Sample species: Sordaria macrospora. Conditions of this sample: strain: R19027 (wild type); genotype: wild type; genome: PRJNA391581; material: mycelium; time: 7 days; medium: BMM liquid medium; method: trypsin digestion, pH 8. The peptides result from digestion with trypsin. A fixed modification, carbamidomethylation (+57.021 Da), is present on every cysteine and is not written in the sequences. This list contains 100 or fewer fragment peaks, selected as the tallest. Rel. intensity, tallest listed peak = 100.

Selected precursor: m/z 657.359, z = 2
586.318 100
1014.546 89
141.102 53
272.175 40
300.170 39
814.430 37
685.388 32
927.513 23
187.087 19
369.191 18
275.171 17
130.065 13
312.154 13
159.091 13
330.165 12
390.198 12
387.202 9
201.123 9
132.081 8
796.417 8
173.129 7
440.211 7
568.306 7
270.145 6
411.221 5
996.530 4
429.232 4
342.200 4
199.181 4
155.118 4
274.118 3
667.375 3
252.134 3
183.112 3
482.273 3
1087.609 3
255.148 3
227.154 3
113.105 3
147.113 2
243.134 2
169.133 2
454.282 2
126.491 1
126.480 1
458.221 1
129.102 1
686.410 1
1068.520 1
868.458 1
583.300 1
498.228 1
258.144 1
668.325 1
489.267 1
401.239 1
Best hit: LWSIEVPVDGAK
Match probability: 99%
Other candidates: nothing close
Elemental formula: C61H96N14O18
Monoisotopic mass: 1312.7027 Da
Intensity explained: 78%
Cleavages seen: 9 of 11
Protein match: Alpha-galactosidase (SMACR_05810, A0A8S8ZLT1)
Taxon: Sordaria macrospora
Observed mass: 1312.703 Da
Explained peaks:
y1-H2O 129.102
y1 147.113
imm(W) 159.091
y2-NH3 201.123
int IE 243.134
y3-NH3 258.144
a2 272.175
int WS 274.118
y3 275.171
b2 300.170
int PVD 312.154
int SIE 330.165
int IEV 342.200
b3-H2O 369.191
b3 387.202
y4 390.198
int VPVD 411.221
int SIEV 429.232
int PVDGA 440.211
b4-H2O 482.273
y5 489.267
y6-H2O 568.306
y6 586.318
y7-H2O 667.375
y7 685.388
y8-H2O 796.417
y8 814.430
y9 927.513
y10-H2O 996.530
y10 1014.546